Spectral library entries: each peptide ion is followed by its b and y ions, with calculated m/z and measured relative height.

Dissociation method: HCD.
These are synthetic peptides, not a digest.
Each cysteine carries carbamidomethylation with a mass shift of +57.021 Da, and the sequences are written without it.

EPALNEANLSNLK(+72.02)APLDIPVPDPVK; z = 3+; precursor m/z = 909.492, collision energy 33
(147.113 6%) y1;
(227.103 1%) b2;
(246.181 1%) y2;
(298.140 2%) b3;
(343.234 38%) y3;
(376.221 1%) y7 2+;
(411.224 2%) b4;
(458.261 2%) y4;
(525.267 6%) b5;
(555.314 67%) y5;
(595.345 6%) y11 2+;
(630.864 1%) y12 2+;
(654.309 4%) b6;
(654.382 3%) y6;
(725.346 6%) b7;
(751.435 79%) y7;
(839.389 15%) b8;
(864.519 21%) y8;
(952.473 10%) b9;
(979.546 20%) y9;
(1039.505 6%) b10;
(1092.630 8%) y10;
(1153.548 10%) b11;
(1189.683 100%) y11;
(1260.720 39%) y12;
(1266.632 20%) b12;
(1460.836 10%) y13;
(1466.749 2%) b13;
(1537.786 2%) b14;
(1573.920 1%) y14

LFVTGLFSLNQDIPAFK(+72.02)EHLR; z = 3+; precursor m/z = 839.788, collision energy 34
(175.119 8%) y1;
(261.160 32%) b2;
(288.203 4%) y2;
(360.228 4%) b3;
(425.262 7%) y3;
(451.248 1%) y6 2+;
(461.276 3%) b4;
(486.767 1%) y7 2+;
(518.297 4%) b5;
(535.293 11%) y8 2+;
(554.305 6%) y4;
(591.835 2%) y9 2+;
(631.381 1%) b6;
(754.421 6%) y5;
(770.399 1%) y12 2+;
(870.457 1%) y14 2+;
(901.489 9%) y6;
(943.992 3%) y15 2+;
(972.526 7%) y7;
(1029.044 1%) y17 2+;
(1069.579 100%) y8;
(1079.568 1%) y18 2+;
(1182.663 12%) y9;
(1297.690 14%) y10;
(1425.749 6%) y11;
(1539.791 12%) y12;
(1652.875 2%) y13;
(1739.907 3%) y14

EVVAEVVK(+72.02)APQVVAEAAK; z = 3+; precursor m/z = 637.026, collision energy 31
(145.097 1%) y3 2+;
(147.113 48%) y1;
(218.150 12%) y2;
(229.118 53%) b2;
(289.187 10%) y3;
(294.671 5%) y6 2+;
(328.187 22%) b3;
(399.224 31%) b4;
(408.235 2%) y8 2+;
(418.230 5%) y4;
(456.761 67%) y9 2+;
(463.763 3%) b8 2+;
(489.267 23%) y5;
(492.280 10%) y10 2+;
(528.266 33%) b5;
(588.335 38%) y6;
(592.338 4%) y11 2+;
(627.335 40%) b6;
(641.872 3%) y12 2+;
(661.372 2%) b12 2+;
(687.404 39%) y7;
(726.403 13%) b7;
(746.424 2%) b14 2+;
(791.446 1%) y15 2+;
(815.462 40%) y8;
(890.514 2%) y17 2+;
(912.515 100%) y9;
(926.519 8%) b8;
(983.552 36%) y10;
(997.556 6%) b9;
(1183.668 16%) y11;
(1222.668 1%) b11;
(1282.737 3%) y12;
(1381.805 1%) y13

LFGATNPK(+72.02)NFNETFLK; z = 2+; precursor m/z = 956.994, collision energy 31
(147.113 23%) y1;
(260.197 16%) y2;
(261.160 25%) b2;
(318.181 43%) b3;
(389.218 10%) b4;
(407.265 8%) y3;
(451.243 1%) b8 2+;
(490.266 4%) b5;
(508.313 19%) y4;
(604.309 9%) b6;
(606.817 3%) y9 2+;
(637.356 6%) y5;
(655.343 58%) y10 2+;
(701.362 1%) b7;
(703.341 1%) b12 2+;
(712.364 4%) y11 2+;
(751.398 12%) y6;
(753.865 2%) b13 2+;
(762.888 1%) y12 2+;
(798.407 1%) y13 2+;
(883.941 2%) b15 2+;
(898.467 17%) y7;
(900.452 2%) y15 2+;
(901.478 6%) b8;
(1012.510 30%) y8;
(1015.521 1%) b9;
(1212.626 13%) y9;
(1276.632 1%) b11;
(1309.679 100%) y10;
(1423.722 13%) y11;
(1524.769 8%) y12;
(1595.806 1%) y13;
(1652.828 3%) y14

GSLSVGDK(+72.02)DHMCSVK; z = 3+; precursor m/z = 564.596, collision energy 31
(145.061 48%) b2;
(147.113 100%) y1;
(246.181 22%) y2;
(258.145 20%) b3;
(333.213 14%) y3;
(345.177 29%) b4;
(444.245 5%) b5;
(493.244 2%) y4;
(624.284 1%) y5;
(624.771 30%) y10 2+;
(1248.535 2%) y10;
(1359.567 1%) b12

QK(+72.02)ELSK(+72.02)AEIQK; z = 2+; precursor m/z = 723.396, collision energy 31
(147.113 100%) y1;
(275.171 15%) y2;
(329.182 46%) b2;
(388.255 37%) y3;
(458.225 43%) b3;
(465.251 10%) b7 2+;
(517.298 26%) y4;
(588.335 35%) y5;
(788.451 26%) y6;
(875.483 45%) y7;
(929.494 7%) b7;
(988.567 13%) y8;
(1058.536 6%) b8;
(1117.610 37%) y9

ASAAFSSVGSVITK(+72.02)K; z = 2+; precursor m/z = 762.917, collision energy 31
(147.113 35%) y1;
(159.076 27%) b2;
(230.114 98%) b3;
(301.151 57%) b4;
(347.229 44%) y2;
(448.219 12%) b5;
(448.277 69%) y3;
(452.279 2%) y8 2+;
(495.795 2%) y9 2+;
(535.251 6%) b6;
(561.361 39%) y4;
(622.283 2%) b7;
(648.364 1%) y12 2+;
(660.429 16%) y5;
(721.352 5%) b8;
(727.398 4%) y14 2+;
(747.461 23%) y6;
(778.373 4%) b9;
(804.483 100%) y7;
(865.405 2%) b10;
(903.551 43%) y8;
(990.583 64%) y9;
(1077.615 99%) y10;
(1224.683 68%) y11;
(1295.721 11%) y12;
(1366.758 5%) y13;
(1378.721 1%) b14

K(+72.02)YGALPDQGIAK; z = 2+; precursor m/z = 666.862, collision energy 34
(147.113 9%) y1;
(218.150 11%) y2;
(331.234 3%) y3;
(364.187 22%) b2;
(388.255 13%) y4;
(421.208 50%) b3;
(492.245 16%) b4;
(516.314 26%) y5;
(605.329 7%) b5;
(631.341 6%) y6;
(728.394 100%) y7;
(841.478 26%) y8;
(912.515 10%) y9;
(969.536 86%) y10;
(1002.489 2%) b9;
(1132.600 26%) y11

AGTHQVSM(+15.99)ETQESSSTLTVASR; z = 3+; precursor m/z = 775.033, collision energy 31
(129.066 9%) b2;
(175.119 100%) y1;
(230.114 22%) b3;
(262.151 17%) y2;
(333.188 37%) y3;
(367.172 14%) b4;
(414.687 11%) b8 2+;
(432.257 21%) y4;
(495.231 36%) b5;
(529.732 6%) b10 2+;
(533.304 40%) y5;
(593.761 3%) b11 2+;
(594.299 47%) b6;
(646.388 28%) y6;
(658.283 27%) b12 2+;
(681.331 21%) b7;
(683.844 6%) y13 2+;
(701.799 4%) b13 2+;
(747.436 30%) y7;
(748.365 4%) y14 2+;
(828.367 2%) b8;
(834.468 65%) y8;
(865.399 3%) y16 2+;
(921.500 48%) y9;
(957.409 14%) b9;
(1008.532 64%) y10;
(1047.492 3%) y19 2+;
(1058.457 5%) b10;
(1137.575 51%) y11;
(1265.633 19%) y12;
(1402.590 2%) b13

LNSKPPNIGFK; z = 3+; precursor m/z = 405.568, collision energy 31
(147.113 28%) y1;
(228.134 13%) b2;
(289.668 2%) y5 2+;
(294.181 6%) y2;
(338.195 7%) y6 2+;
(351.203 14%) y3;
(376.208 2%) b7 2+;
(386.721 28%) y7 2+;
(450.769 6%) y8 2+;
(461.261 2%) b9 2+;
(464.287 6%) y4;
(494.285 10%) y9 2+;
(551.306 23%) y10 2+;
(578.330 7%) y5;
(675.382 10%) y6;
(751.410 1%) b7;
(772.435 100%) y7;
(900.530 2%) y8

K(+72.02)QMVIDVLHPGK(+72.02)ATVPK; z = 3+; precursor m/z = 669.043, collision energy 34
(147.113 17%) y1;
(244.166 100%) y2;
(329.182 71%) b2;
(343.234 4%) y3;
(435.258 8%) y8 2+;
(444.282 1%) y4;
(460.222 31%) b3;
(503.788 7%) y9 2+;
(515.319 4%) y5;
(559.291 10%) b4;
(609.864 5%) y11 2+;
(667.377 6%) y12 2+;
(672.375 5%) b5;
(715.435 2%) y6;
(723.919 12%) y13 2+;
(772.456 8%) y7;
(773.454 9%) y14 2+;
(781.424 4%) b13 2+;
(787.402 6%) b6;
(838.974 15%) y15 2+;
(869.509 70%) y8;
(886.470 6%) b7;
(903.003 3%) y16 2+;
(1006.568 17%) y9;
(1119.652 9%) y10;
(1136.613 2%) b9;
(1218.720 2%) y11;
(1233.666 3%) b10;
(1290.688 2%) b11;
(1333.747 8%) y12;
(1446.832 5%) y13

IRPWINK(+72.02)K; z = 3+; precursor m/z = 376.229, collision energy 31
(135.600 1%) b2 2+;
(147.113 26%) y1;
(231.140 7%) y3 2+;
(270.192 25%) b2;
(277.166 9%) b4 2+;
(287.682 1%) y4 2+;
(347.229 30%) y2;
(380.721 1%) y5 2+;
(429.248 10%) y6 2+;
(461.272 100%) y3;
(507.298 14%) y7 2+;
(553.325 82%) b4;
(574.356 17%) y4;
(666.409 5%) b5;
(760.435 5%) y5